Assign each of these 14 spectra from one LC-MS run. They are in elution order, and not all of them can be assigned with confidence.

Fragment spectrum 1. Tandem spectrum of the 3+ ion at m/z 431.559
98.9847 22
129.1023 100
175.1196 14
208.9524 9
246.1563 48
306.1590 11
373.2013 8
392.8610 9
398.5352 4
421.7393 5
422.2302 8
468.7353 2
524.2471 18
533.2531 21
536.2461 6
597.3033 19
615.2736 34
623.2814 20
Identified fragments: y9^2+ 533.2531 | y5 623.2814 | y10^2+ 597.3033 | y9-18^2+ 524.2471 | y1 175.1196 | y2 306.1590 | y4 536.2461 | y10^3+ 398.5352 | y8^2+ 468.7353
Sequence: VKEANKSTEMR [high, 98%]
Formula: C52H93N17O19S
Cleavages seen: 7 of 10
Order not shown by the fragments: A4-K6, T8-E9

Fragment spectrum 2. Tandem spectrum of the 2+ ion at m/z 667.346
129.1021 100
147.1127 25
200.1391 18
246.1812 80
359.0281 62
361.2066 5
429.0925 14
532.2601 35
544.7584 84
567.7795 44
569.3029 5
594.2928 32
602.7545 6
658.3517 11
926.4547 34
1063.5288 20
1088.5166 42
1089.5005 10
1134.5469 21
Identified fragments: y1-18 129.1021 | b10^2+ 544.7584 | y2 246.1812 | y10^2+ 567.7795 | b10 1088.5166 | y9^2+ 532.2601 | y8 926.4547 | b11^2+ 594.2928 | y1 147.1127 | y10 1134.5469 | b2 200.1391 | y3 361.2066 | y5 569.3029
Sequence: AKAHDEIAHDVK [high, 99%]
Formula: C57H92N18O19
Cleavages seen: 7 of 11
Order not shown by the fragments: A1-K2, D5-I7, A8-H9

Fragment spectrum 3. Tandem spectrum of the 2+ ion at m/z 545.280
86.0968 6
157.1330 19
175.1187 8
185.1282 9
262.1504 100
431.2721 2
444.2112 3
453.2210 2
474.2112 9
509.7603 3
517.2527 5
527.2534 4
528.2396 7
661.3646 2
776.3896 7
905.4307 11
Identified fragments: a2 157.1330 | y8 905.4307 | b2 185.1282 | y1 175.1187 | y7 776.3896 | Imm-L/I 86.0968 | y9^2+ 509.7603 | y8-18^2+ 444.2112 | y6 661.3646 | y4 431.2721 | y8^2+ 453.2210
Sequence: ALEDTEAGKR [high, 99%]
Formula: C44H76N14O18
Cleavages seen: 6 of 9
Order not shown by the fragments: T5-E6, A7-K9

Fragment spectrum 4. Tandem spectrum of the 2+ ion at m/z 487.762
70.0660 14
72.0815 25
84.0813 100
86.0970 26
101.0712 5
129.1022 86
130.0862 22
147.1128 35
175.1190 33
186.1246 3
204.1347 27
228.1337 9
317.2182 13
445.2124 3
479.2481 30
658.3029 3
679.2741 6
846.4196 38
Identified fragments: Imm-K-17 84.0813 | y1-18 129.1022 | y8 846.4196 | y1 147.1128 | prec-17^2+ 479.2481 | y2 204.1347 | Imm-L/I 86.0970 | Imm-V 72.0815 | y1-17 130.0862 | y3 317.2182 | b6 658.3029 | b2 186.1246
Sequence: KGDEVELGK [medium, 70%]; KADDVELGK [very low, 30%]
The evidence is split between these peptides.

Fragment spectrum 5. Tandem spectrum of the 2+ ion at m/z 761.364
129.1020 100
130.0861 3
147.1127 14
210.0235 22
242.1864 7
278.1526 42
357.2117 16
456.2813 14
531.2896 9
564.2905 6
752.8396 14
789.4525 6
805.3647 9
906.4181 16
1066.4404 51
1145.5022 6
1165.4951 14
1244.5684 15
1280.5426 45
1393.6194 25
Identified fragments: y1-18 129.1020 | y10 1066.4404 | y12 1280.5426 | y2 278.1526 | y13 1393.6194 | y9 906.4181 | b3 357.2117 | b12 1244.5684 | prec-17^2+ 752.8396 | y1 147.1127 | b4 456.2813 | y11 1165.4951 | y8 805.3647 | y5 531.2896 | b2 242.1864 | b11 1145.5022 | y1-17 130.0861
Sequence: KLDVC(+57.02)TGC(+57.02)GPGVMK [high, 99%]
Formula: C62H108N18O20S3
Cleavages seen: 10 of 13
Order not shown by the fragments: G7-G9, P10-G11

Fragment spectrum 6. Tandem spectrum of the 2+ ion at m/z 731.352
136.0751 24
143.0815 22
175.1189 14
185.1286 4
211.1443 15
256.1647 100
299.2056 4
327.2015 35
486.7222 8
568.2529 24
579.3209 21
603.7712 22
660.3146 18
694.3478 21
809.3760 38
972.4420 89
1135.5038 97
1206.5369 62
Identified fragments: b3 256.1647 | y8 1135.5038 | y7 972.4420 | y9 1206.5369 | y6 809.3760 | b4 327.2015 | y8^2+ 568.2529 | Imm-Y 136.0751 | b2 143.0815 | y9^2+ 603.7712 | y5 694.3478 | y4 579.3209 | y10^2+ 660.3146 | y1 175.1189 | y7^2+ 486.7222 | internal AL 185.1286 | a4 299.2056
Sequence: AALAYYDDFKER [high, 99%]
Formula: C67H96N16O21
Cleavages seen: 8 of 11
Order not shown by the fragments: F9-E11

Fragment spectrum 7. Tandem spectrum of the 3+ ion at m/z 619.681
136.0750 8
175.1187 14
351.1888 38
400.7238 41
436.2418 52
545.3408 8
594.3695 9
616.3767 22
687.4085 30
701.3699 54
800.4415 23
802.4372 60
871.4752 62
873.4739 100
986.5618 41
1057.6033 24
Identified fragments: y8 873.4739 | b8 871.4752 | y7 802.4372 | b6 701.3699 | b8^2+ 436.2418 | b7^2+ 400.7238 | y9 986.5618 | b6^2+ 351.1888 | y6 687.4085 | y10 1057.6033 | b7 800.4415 | y5 616.3767 | y1 175.1187 | Imm-Y 136.0750 | y4 545.3408
Sequence: GRPVYQVAIADAAEIKR [high, 99%]
Formula: C82H137N25O24
Cleavages seen: 9 of 16
Order not shown by the fragments: G1-Q6, E14-K16

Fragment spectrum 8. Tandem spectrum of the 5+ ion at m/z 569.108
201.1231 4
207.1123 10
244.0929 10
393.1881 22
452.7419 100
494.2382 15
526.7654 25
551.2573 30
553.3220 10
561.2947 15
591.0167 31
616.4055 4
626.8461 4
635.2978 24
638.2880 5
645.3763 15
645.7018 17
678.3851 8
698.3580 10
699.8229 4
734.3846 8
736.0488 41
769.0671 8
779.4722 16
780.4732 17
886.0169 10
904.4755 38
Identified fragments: b18^3+ 591.0167 | y5 551.2573 | y3 393.1881 | b19^3+ 645.3763 | y4 494.2382 | b17^3+ 553.3220 | b18^2+ 886.0169 | b20^3+ 678.3851 | y6 638.2880 | b2 201.1231
Sequence: VTIHGVGLHGLKPPPGPLYVGNSGTSMR [low, 45%]; VTIHGVGLHGLKPPPGPIYVGNSGTSMR [low, 45%]
Mass alone cannot separate the I and L versions.

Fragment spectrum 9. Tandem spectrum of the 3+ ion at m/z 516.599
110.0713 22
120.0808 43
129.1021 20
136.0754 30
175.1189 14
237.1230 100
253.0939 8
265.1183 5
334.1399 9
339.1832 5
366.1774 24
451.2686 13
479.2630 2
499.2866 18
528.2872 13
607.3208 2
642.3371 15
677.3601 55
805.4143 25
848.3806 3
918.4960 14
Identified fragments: a2 237.1230 | y5 677.3601 | Imm-Y 136.0754 | y6 805.4143 | internal LDH 366.1774 | Imm-H 110.0713 | y10^2+ 642.3371 | y1 175.1189 | y7 918.4960 | y8^2+ 528.2872 | y3 451.2686 | internal DH 253.0939 | b2 265.1183 | y5^2+ 339.1832 | internal LDHL 479.2630
Sequence: TYLDHLQPEYLR [high, 99%]
Formula: C71H106N18O21
Cleavages seen: 7 of 11
Order not shown by the fragments: T1-Y2, L3-D4, P8-E9, Y10-L11

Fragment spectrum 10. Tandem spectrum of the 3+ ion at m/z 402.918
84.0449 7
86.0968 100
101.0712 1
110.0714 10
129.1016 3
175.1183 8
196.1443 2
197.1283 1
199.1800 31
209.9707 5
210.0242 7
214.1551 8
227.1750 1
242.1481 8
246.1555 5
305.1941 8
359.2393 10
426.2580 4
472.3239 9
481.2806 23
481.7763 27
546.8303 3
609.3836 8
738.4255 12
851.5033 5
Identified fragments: Imm-L/I 86.0968 | a2 199.1800 | y8-17^2+ 481.7763 | y8-18^2+ 481.2806 | y6 738.4255 | Imm-H 110.0714 | y3 359.2393 | y4 472.3239 | y1 175.1183 | y5 609.3836 | y5^2+ 305.1941 | internal LQ 242.1481 | internal LQ-28 214.1551 | Imm-E-18 84.0449 | y7 851.5033 | y2 246.1555 | y7^2+ 426.2580 | y9^2+ 546.8303 | b2 227.1750 | Imm-Q 101.0712
Sequence: LLQIEHLLAR at M+1 [fairly high, 90%]
Formula: C55H96N16O14
Cleavages seen: 9 of 9
Order not shown by the fragments: none

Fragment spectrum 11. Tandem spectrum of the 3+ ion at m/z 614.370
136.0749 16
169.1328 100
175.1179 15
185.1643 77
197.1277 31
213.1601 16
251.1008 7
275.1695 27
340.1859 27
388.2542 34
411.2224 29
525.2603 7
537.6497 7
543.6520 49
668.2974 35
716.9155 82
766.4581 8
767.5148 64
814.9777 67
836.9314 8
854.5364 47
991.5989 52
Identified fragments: internal VP-28 169.1328 | y14^2+ 716.9155 | a2 185.1643 | y16^2+ 814.9777 | y7 767.5148 | y9 991.5989 | y16^3+ 543.6520 | y8 854.5364 | internal VP 197.1277 | b2 213.1601 | y1 175.1179 | y15^2+ 766.4581
Sequence: IVPVADAAIHSPVGLLLR [fairly high, 90%]
Formula: C85H145N23O22
Cleavages seen: 7 of 17
Order not shown by the fragments: I1-V2, A5-I9, P12-L17

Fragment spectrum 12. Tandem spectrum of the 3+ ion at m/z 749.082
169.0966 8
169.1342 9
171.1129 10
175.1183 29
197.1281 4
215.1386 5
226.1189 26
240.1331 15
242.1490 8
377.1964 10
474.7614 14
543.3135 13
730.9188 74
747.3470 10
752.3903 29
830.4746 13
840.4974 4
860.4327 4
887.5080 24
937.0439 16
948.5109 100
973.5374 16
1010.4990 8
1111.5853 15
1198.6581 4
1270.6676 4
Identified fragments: y8 948.5109 | y6 752.3903 | y1 175.1183 | internal PQ 226.1189 | b9 973.5374 | y8^2+ 474.7614 | b2 171.1129 | internal VP-28 169.1342 | b3 242.1490 | internal TL 215.1386 | internal VP 197.1281 | b11 1198.6581
Sequence: GLAFEVKVEPQVPVTLFTDR [fairly high, 90%]
Formula: C104H165N25O30
Cleavages seen: 7 of 19
Order not shown by the fragments: G1-L2, F4-E9, P10-Q11, P13-V14, T15-D19

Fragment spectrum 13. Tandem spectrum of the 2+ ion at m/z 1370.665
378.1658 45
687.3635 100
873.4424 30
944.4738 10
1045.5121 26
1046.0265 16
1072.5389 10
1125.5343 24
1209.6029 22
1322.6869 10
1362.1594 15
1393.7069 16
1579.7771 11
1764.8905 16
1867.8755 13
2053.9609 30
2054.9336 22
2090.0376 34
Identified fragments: y6 687.3635 | b3 378.1658 | y18 2090.0376 | b17 2053.9609 | y7 873.4424 | y18^2+ 1045.5121 | y19^2+ 1125.5343 | y10 1209.6029 | y12 1393.7069 | y15 1764.8905 | prec-17^2+ 1362.1594 | b16 1867.8755 | y13 1579.7771 | y8 944.4738 | y9 1072.5389 | y11 1322.6869
Sequence: YDVIC(+57.02)PLDNAWALHQAWPNSELK [high, 99%]
Formula: C125H182N32O36S
Cleavages seen: 12 of 22
Order not shown by the fragments: Y1-V3, P6-D8, N9-A10, P18-K23

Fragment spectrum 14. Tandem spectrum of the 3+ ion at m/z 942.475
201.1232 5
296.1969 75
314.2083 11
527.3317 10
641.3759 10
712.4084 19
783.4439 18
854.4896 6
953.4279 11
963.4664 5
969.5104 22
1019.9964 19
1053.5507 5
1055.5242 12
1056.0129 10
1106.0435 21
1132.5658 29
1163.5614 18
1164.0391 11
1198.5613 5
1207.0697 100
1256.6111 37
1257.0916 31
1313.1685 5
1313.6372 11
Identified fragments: y22^2+ 1207.0697 | b3-18 296.1969 | y23^2+ 1256.6111 | y20^2+ 1106.0435 | y18^2+ 1019.9964 | y21^2+ 1163.5614 | y19^2+ 1055.5242 | y8 953.4279 | b3 314.2083 | y22-17^2+ 1198.5613 | b2 201.1232 | y17^2+ 963.4664 | y24^2+ 1313.1685
Sequence: VTLVSDTALEDSLAESLKFEGQTESR [fairly high, 90%]
Formula: C120H197N31O47
Cleavages seen: 9 of 25
Order not shown by the fragments: V1-T2, E10-K18, F19-R26

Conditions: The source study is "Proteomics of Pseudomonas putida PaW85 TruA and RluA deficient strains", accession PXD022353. Sample origin: Pseudomonas putida KT2440. The study asks how loss of the tRNA pseudouridine synthases TruA or RluA changes the proteome of Pseudomonas putida, in relation to an elevated mutation frequency. Wild-type, truA deletion and rluA deletion strains were grown in three independent cultures each to mid-log phase and compared by label-free whole-cell proteomics. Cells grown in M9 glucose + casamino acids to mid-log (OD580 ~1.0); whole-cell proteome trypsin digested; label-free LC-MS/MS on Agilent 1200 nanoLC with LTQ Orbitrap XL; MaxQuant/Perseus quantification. Cleaved with trypsin. Instrument used: LTQ Orbitrap XL.